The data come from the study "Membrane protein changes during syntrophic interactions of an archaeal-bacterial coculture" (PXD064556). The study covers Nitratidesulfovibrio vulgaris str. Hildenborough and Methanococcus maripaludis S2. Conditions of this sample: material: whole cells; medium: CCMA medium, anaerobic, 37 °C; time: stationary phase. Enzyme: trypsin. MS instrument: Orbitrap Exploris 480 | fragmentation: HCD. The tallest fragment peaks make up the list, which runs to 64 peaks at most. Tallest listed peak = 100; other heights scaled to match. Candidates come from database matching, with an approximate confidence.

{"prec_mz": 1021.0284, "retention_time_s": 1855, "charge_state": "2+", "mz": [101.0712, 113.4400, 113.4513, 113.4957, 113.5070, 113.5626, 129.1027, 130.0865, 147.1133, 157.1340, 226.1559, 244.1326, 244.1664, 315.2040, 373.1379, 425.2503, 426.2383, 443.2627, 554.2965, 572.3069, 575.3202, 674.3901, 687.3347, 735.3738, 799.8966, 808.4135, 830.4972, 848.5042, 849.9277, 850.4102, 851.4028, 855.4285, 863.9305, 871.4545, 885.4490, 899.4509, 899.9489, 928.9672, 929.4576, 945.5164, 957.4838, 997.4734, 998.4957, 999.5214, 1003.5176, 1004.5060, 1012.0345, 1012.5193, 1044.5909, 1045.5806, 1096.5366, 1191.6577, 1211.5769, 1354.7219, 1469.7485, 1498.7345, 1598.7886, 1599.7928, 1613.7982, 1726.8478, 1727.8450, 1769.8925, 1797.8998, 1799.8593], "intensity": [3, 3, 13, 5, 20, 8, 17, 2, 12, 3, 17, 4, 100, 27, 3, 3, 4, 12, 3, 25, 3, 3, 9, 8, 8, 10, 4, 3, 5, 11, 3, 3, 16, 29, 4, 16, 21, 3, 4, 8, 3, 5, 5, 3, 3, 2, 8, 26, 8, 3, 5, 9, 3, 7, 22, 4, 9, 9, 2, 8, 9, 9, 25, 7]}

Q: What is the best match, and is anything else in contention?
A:
  ALDKFVRDVFYDEQAPK, confident, 99%

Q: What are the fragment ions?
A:
244.17: y2
871.45: y14++
315.20: y3
1012.52: prec-NH3++
1797.90: b15
572.31: y5
1469.75: b12
899.95: b15++ 13C
129.10: y1-H2O
226.16: y2-H2O
899.45: b15++
863.93: b14++
147.11: y1
443.26: y4
1727.85: b14 13C
1599.79: b13 13C
687.33: y6
1191.66: b10
1769.89: a15
1598.79: b13
945.52: b8
735.37: b12++
799.90: b13++
1726.85: b14
1044.59: b9
1012.03: prec-H2O++
1354.72: b11
997.47: y8
1096.54: y9
426.24: y4-NH3
830.50: b7
244.13: DK internal
157.13: a2
928.97: y15++
575.32: b5
373.14: DEQ internal
674.39: b6
554.30: y5-H2O
1211.58: y10
425.25: y4-H2O
101.07: immonium Q
1613.80: y13
130.09: y1-NH3

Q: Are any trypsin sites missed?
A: 2 in total, after K4 and R7.